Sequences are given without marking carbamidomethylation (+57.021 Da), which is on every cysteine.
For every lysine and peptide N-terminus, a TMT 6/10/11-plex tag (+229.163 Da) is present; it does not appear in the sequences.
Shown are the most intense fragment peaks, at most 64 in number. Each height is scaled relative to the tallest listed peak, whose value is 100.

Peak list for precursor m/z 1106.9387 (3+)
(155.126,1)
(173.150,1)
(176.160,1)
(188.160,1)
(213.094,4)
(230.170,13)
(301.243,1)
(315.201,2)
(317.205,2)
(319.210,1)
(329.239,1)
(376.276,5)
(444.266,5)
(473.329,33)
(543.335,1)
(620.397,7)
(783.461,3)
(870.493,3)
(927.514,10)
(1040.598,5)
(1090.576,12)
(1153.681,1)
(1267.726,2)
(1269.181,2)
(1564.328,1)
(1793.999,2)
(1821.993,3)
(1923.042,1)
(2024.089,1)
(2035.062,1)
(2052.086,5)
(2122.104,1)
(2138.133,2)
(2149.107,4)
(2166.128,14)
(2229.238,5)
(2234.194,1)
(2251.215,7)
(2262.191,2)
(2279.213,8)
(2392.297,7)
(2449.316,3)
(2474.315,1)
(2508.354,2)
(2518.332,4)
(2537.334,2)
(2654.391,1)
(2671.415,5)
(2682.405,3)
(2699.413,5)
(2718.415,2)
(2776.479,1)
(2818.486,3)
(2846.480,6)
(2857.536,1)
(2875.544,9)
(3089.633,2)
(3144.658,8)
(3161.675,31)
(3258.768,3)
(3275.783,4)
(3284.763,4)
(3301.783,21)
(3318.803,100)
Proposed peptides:
* VDVFREDLCTKTENLLGSYFPK: 99%
Calculated monoisotopic mass: 3317.7938 Da | Mass error: +0.1 ppm | Bonds covered: 15 of 21 | Source protein: Proteasome activator complex subunit 1 (PSME1, Q06323) | Location: 14-35 | Precursor neutral mass: 3317.794 Da | Residues whose order the peaks leave open: F4-D7, L8-K11
Peak annotations:
3318.80 → parent
473.33 → y2
2166.13 → b14
230.17 → cleaved tag
1090.58 → b7
927.51 → y6
2875.54 → y20
2279.21 → b15
2251.22 → a15
2392.30 → b16
620.40 → y3
2846.48 → b20
2699.41 → b19
2052.09 → b13
376.28 → y1
2671.42 → a19
444.27 → b2
2229.24 → y15
1040.60 → y7
2518.33 → b18-H2O
2149.11 → b14-NH3
2449.32 → b17
783.46 → y4
2818.49 → a20
2682.41 → b19-NH3
870.49 → y5
1821.99 → b11
1267.73 → y9
1794.00 → a11
2262.19 → b15-NH3
2138.13 → a14
329.24 → b1
1923.04 → b12
2857.54 → y20-H2O
2024.09 → a13
2035.06 → b13-NH3
543.34 → b3
1153.68 → y8
301.24 → a1
2776.48 → y19

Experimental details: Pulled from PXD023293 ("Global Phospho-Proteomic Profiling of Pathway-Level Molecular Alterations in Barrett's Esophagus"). organism=Homo sapiens. The digest was prepared with trypsin. Source instrument: Q Exactive HF-X. Processing: isotope clusters collapsed and converted to charge 1; other peaks left as measured.